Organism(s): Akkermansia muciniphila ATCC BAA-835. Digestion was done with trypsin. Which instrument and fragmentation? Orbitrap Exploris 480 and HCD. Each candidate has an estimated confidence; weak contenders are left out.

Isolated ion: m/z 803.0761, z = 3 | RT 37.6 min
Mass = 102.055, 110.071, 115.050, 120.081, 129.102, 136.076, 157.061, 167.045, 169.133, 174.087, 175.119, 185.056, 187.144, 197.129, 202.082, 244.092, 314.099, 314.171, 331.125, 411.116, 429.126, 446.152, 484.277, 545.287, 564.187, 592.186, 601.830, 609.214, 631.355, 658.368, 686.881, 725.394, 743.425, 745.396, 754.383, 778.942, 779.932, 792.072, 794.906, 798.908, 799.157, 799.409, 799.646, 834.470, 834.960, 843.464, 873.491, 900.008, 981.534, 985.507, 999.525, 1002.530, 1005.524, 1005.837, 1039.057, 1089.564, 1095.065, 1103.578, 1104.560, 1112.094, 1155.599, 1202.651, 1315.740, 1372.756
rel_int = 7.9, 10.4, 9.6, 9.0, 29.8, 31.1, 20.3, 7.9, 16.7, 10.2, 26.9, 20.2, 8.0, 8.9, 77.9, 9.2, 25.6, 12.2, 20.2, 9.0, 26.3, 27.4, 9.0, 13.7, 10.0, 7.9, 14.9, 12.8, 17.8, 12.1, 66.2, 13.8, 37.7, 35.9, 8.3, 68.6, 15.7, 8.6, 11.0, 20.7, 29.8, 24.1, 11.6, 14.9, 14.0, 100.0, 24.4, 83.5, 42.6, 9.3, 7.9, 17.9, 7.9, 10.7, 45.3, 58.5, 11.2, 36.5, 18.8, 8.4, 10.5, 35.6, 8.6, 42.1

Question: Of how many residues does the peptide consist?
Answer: It contains 22 residues.

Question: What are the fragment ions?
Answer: {"102.055": "E immonium", "136.076": "Y immonium", "174.087": "a2", "175.119": "y1", "185.056": "b2-17", "202.082": "b2", "244.092": "internal NE", "314.099": "b3-17", "314.171": "internal LEA", "331.125": "b3", "429.126": "b4-17", "446.152": "b4", "545.287": "y10^2", "592.186": "b5-17", "601.830": "y11^2", "609.214": "b5", "631.355": "y6", "658.368": "y12^2", "686.881": "y13^2", "743.425": "y14^2", "745.396": "y7", "778.942": "y15^2", "843.464": "y16^2", "873.491": "y8", "900.008": "y17^2", "981.534": "y18^2", "985.507": "y9-17", "1002.530": "y9", "1039.057": "y19^2", "1089.564": "y10", "1095.065": "y20-17^2", "1103.578": "y20^2", "1202.651": "y11", "1315.740": "y12", "1372.756": "y13"}

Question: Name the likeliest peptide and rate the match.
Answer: SNEDYLEAIGLLSEKNGTAQVR 0.99